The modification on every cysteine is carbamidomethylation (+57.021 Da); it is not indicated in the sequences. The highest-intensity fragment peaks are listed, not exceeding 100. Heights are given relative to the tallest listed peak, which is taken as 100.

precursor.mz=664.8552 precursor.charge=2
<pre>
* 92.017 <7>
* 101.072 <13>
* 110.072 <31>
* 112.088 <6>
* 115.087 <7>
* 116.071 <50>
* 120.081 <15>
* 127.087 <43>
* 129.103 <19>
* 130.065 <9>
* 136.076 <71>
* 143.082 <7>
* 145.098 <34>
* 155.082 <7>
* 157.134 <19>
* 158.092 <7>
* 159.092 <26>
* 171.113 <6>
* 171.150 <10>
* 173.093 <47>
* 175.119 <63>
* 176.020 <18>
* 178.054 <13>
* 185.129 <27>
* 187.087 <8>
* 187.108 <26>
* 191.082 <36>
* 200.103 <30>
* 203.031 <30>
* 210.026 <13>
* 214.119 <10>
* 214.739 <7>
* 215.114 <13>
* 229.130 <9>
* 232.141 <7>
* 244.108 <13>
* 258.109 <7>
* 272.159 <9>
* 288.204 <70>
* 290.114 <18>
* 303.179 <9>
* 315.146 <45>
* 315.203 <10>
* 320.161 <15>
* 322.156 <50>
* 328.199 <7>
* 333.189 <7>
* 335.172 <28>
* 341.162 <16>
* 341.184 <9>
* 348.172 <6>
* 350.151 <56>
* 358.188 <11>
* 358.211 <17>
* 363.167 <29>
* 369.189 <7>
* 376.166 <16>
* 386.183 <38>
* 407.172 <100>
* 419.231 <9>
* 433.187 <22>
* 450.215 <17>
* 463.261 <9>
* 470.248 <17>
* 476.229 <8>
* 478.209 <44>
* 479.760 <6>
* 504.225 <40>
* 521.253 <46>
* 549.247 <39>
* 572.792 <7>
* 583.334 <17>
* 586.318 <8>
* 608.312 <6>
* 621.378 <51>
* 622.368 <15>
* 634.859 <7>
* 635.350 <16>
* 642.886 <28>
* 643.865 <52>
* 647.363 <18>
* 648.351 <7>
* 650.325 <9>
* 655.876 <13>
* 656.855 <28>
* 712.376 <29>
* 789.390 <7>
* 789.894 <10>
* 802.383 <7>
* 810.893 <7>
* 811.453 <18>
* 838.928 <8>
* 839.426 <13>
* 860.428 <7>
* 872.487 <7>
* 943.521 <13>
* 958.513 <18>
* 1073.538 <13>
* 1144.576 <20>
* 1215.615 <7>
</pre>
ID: IAADFVELHTGR
Chance of being right: 0.99
Modified residues: none
Formula: C59H93N17O18
Theoretical neutral mass: 1327.6884 Da
Precursor error: +5.6 ppm
Share of listed intensity explained: 16%
Backbone bonds with an ion: 10 of 11
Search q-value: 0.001
From protein: Pyridoxine 5'-phosphate synthase (pdxJ, A0A0S4KTP9)
Location: 145-156
Species: Candidatus Nitrospira
Stretches of unproven order: F5-V6
Annotation: 110.072 [Imm-H] | 112.088 [Imm-R-NH3] | 120.081 [Imm-F] | 157.134 [a2] | 158.092 [y1-NH3] | 175.119 [y1] | 185.129 [b2] | 215.114 [y2-NH3] | 232.141 [y2] | 333.189 [y3] | 470.248 [y4] | 479.760 [y8²⁺] | 572.792 [y10²⁺] | 583.334 [y5] | 608.312 [y11²⁺] | 712.376 [y6] | 958.513 [y8] | 1073.538 [y9] | 1144.576 [y10] | 1215.615 [y11]

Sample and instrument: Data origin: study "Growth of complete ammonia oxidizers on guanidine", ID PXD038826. The sample originates from Candidatus Nitrospira inopinata. Digestion was done with trypsin. Fragment spectra were generated by HCD and measured on Q Exactive HF.